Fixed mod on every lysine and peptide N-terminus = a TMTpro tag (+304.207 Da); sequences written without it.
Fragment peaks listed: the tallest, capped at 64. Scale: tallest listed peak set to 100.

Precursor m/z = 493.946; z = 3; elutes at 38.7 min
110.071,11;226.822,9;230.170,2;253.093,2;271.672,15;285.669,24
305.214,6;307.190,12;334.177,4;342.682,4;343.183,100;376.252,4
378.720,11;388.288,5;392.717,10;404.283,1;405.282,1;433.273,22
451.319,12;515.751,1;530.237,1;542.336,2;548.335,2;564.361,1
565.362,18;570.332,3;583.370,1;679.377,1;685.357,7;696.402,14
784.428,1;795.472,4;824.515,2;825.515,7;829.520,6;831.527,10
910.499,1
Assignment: AGHDVMNK
Confidence: confident
Close rivals: none close
Modified residues: only the fixed ones
Molecular formula: C51[13C]14H108N14[15N]4O18S
Calculated monoisotopic mass: 1478.8161 Da
Measured neutral mass: 1478.816 Da
Peak assignments: imm(H) at 110.07, int HD at 253.09, b3++ at 285.67, tag ion at 305.21, b4-H2O++ at 334.18, b4++ at 343.18, b1+ at 376.25, b5++ at 392.72, a2+ at 405.28, b2+ at 433.27, y1+ at 451.32, a3+ at 542.34, y2-NH3+ at 548.34, y2+ at 565.36, b3+ at 570.33, y3-NH3+ at 679.38, b4+ at 685.36, y3+ at 696.40, b5+ at 784.43, y4+ at 795.47, y5+ at 910.50

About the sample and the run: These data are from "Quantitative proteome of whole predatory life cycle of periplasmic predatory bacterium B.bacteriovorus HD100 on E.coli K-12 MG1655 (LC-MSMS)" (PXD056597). Species sampled: Bdellovibrio bacteriovorus HD100. Recorded for this sample: strain: HD100 and K-12 MG1655; material: cell pellet; genotype: wild type; medium: Ca/HEPES buffer. Proteins were subjected to digestion with trypsin. Instrument of acquisition: Orbitrap Fusion Lumos.